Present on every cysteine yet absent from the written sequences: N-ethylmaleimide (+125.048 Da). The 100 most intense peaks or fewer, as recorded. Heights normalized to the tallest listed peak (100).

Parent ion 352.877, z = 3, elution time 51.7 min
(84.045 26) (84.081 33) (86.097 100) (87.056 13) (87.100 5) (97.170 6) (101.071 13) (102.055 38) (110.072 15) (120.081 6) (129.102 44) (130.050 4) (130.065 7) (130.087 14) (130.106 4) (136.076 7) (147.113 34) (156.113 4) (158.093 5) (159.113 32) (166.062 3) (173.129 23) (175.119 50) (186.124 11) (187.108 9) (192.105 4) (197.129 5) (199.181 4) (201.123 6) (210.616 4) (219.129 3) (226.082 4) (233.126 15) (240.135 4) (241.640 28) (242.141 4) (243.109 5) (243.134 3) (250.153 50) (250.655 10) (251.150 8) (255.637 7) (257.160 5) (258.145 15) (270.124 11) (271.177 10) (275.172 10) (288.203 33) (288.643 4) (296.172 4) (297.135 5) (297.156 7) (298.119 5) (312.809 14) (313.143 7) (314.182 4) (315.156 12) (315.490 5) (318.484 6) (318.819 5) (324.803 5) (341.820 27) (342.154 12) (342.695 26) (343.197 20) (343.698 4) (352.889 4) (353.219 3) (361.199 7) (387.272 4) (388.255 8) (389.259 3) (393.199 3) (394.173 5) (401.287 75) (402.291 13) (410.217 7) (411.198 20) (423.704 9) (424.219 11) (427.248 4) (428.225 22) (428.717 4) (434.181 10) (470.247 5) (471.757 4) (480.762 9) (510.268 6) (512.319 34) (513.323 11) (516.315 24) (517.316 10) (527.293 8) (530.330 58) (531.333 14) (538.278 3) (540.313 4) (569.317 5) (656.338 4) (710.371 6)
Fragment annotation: 175.119 -> y1 | 288.203 -> y2 | 401.287 -> y3 | 530.330 -> y4 | 186.124 -> b2 | 314.182 -> b3 | 428.225 -> b4 | 527.293 -> b5 | 656.338 -> b6 | 158.093 -> y1-NH3 | 271.177 -> y2-NH3 | 512.319 -> y4-H2O | 427.248 -> y7-H2O^2 | 296.172 -> b3-H2O | 297.156 -> b3-NH3 | 410.217 -> b4-H2O | 411.198 -> b4-NH3 | 510.268 -> b5-NH3 | 255.637 -> b5-NH3^2 | 84.045 -> Imm-E-H2O | 84.081 -> Imm-K-NH3 | 86.097 -> Imm-L/I | 87.056 -> Imm-N | 101.071 -> Imm-Q | 102.055 -> Imm-E | 87.100 -> Imm-L/I+i | 402.291 -> y3+i | 513.323 -> y4-H2O+i | 531.333 -> y4+i
Candidate sequences:
1. GKQNVEILR	99%
Mods: none | Theoretical neutral mass: 1055.6087 Da | Intensity explained: 47% | Measured neutral mass: 1055.609 Da | Order taken from the database: G1-K2

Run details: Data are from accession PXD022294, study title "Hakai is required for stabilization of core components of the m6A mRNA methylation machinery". This sample is of Drosophila melanogaster origin. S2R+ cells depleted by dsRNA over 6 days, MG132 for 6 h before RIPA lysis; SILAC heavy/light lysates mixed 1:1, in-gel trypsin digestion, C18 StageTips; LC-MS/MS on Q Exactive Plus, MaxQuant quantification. Sample details: strain: S2R+; material: cells; genotype: control knockdown (lacZ dsRNA). The protease used was trypsin. Note that the data were acquired on Q Exactive Plus with HCD fragmentation.